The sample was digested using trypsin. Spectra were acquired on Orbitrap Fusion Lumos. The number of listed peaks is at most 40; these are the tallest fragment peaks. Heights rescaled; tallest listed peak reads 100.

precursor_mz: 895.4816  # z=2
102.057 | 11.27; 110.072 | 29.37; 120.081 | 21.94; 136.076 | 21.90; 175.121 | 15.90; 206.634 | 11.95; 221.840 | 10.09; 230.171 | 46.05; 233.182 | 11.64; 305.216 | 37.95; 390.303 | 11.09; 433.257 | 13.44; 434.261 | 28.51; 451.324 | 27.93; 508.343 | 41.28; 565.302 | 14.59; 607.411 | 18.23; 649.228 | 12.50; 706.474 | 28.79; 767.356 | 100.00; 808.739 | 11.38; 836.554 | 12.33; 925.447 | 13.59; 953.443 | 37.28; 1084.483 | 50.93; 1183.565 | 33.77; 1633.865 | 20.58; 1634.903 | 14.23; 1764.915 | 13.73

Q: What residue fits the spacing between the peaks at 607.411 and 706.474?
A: Gap 99.063: valine (V), residue mass 99.068.

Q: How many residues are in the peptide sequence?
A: The peptide has 10 residues.

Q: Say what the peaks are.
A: {"451.324": "y1", "508.343": "y2", "607.411": "y3", "706.474": "y4", "434.261": "b1", "565.302": "b2", "767.356": "b4", "953.443": "b5", "1084.483": "b6", "1183.565": "b7", "925.447": "a5", "102.057": "imm. E", "305.216": "intact tag"}

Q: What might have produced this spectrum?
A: [+304.2071]-EMSDWMVVGK[+304.2071], 99%

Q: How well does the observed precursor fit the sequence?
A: +4.9 ppm, based on a calculated m/z of 895.4773.

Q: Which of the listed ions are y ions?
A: y1, y2, y3 and y4.

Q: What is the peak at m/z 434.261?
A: The identity of the m/z 434.261 peak is b1: the first residue (E), charge 1+.